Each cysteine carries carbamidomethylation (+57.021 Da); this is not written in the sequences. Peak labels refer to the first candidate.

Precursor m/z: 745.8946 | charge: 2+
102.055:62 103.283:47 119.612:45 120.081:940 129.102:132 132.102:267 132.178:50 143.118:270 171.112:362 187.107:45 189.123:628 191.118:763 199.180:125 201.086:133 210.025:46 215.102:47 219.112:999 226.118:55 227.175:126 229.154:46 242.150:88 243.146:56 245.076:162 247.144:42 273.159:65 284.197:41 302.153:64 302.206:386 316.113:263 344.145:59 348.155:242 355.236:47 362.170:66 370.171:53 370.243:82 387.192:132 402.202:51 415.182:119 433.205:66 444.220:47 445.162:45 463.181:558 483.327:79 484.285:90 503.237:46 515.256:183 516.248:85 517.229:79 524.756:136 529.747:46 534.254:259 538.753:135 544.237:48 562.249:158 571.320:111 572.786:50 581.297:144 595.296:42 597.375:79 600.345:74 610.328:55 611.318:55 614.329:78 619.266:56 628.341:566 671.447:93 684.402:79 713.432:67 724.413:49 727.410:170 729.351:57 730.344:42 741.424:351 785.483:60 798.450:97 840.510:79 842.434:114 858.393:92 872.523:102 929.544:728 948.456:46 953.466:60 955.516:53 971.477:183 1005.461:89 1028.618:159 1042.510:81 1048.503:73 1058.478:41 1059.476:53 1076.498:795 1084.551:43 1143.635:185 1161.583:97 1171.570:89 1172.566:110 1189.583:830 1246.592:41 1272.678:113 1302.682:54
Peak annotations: 102.06: imm E, 120.08: imm F, 132.10: y1, 171.11: y2-H2O, 187.11: int(DV-CO), 189.12: y2, 191.12: a2, 199.18: int(II-CO), 201.09: int(AE), 215.10: int(DV), 219.11: b2, 227.18: int(II), 242.15: int(GAI), 243.15: int(NK), 245.08: int(ED), 284.20: y3-H2O, 302.21: y3, 316.11: int(AED), 344.15: int(EDV), 348.16: b3, 355.24: int(GAII), 370.24: int(KGAI), 415.18: int(AEDV), 463.18: b4, 503.24: b10++, 529.75: b11-H2O++, 534.25: a5, 538.75: b11++, 544.24: b5-H2O, 562.25: b5, 595.30: b12++, 619.27: b6, 671.45: y7, 785.48: y8, 872.52: y9, 929.54: y10, 1005.46: b10, 1028.62: y11, 1048.50: a11, 1058.48: b11-H2O, 1059.48: b11-NH3, 1076.50: b11, 1143.64: y12, 1161.58: a12, 1171.57: b12-H2O, 1172.57: b12-NH3, 1189.58: b12, 1272.68: y13
Proposed peptide: FAEDVGSNKGAIIGL
Confidence: very high
Mods: none | Chemical formula: C66H107N17O22 | Precursor mass error: -2.0 ppm | Cleavages seen: 12 of 14 | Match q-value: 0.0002 | Taxon: Homo sapiens | Residues whose order the peaks leave open: F1-A2, K9-G10

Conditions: Sampled organism(s): Homo sapiens. Sample conditions: material: prefrontal cortex, sarkosyl-insoluble filament extract; clinical group: FTLD-TDP type C; extract: sarkosyl-insoluble, chymotrypsin digest; fraction: 2. Proteolysis: chymotrypsin. The instrument was Q Exactive Plus, and the fragmentation method was HCD.